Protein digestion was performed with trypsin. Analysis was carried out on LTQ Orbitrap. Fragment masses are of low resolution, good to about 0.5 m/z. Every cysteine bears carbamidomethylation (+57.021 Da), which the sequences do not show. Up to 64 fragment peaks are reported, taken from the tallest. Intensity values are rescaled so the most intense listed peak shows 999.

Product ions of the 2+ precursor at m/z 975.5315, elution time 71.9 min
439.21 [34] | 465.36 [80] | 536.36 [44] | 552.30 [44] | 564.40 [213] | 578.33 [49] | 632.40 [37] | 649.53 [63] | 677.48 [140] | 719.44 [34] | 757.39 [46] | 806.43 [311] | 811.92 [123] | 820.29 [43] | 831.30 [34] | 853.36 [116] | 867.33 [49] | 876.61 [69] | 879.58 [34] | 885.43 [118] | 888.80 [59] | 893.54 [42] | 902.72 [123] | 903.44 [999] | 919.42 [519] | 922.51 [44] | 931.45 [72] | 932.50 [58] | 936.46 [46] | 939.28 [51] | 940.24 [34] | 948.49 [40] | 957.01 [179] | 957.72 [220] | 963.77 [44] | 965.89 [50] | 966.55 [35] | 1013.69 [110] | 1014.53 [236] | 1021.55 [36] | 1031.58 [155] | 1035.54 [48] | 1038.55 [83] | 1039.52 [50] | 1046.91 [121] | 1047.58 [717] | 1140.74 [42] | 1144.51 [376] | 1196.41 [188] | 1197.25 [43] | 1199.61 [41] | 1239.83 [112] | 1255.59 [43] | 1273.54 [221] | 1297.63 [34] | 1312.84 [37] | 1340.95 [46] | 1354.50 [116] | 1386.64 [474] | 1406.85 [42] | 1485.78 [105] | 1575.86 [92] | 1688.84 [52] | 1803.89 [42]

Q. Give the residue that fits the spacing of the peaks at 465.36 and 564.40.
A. With a residue mass of 99.07, valine (V) matches the gap of 99.04.

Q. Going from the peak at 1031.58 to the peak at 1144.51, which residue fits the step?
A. Gap 112.93: leucine or isoleucine (L/I), residue mass 113.08.

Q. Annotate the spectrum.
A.
| m/z | ion |
|---|---|
| 465.36 | b4+ |
| 536.36 | a5+ |
| 564.40 | b5+ |
| 632.40 | y6+ |
| 649.53 | a6+ |
| 677.48 | b6+ |
| 719.44 | y7+ |
| 806.43 | y8+ or b7+ |
| 811.92 | y15++ |
| 876.61 | y16++ |
| 885.43 | y9-H2O+ |
| 902.72 | b17++ |
| 903.44 | y9+ |
| 919.42 | b8+ |
| 966.55 | p-H2O++ |
| 1014.53 | y10-NH3+ |
| 1031.58 | y10+ |
| 1047.58 | b9+ |
| 1144.51 | y11+ |
| 1255.59 | y12-H2O+ |
| 1273.54 | y12+ |
| 1386.64 | y13+ |
| 1485.78 | y14+ |
| 1575.86 | b15+ |
| 1688.84 | b16+ |
| 1803.89 | b17+ |

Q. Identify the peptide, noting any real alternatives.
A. VVEHVLELQPSSTGVLDK [almost certain, 99%]

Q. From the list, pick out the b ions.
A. b4, b5, b6, b8, b9, b15, b16 and b17.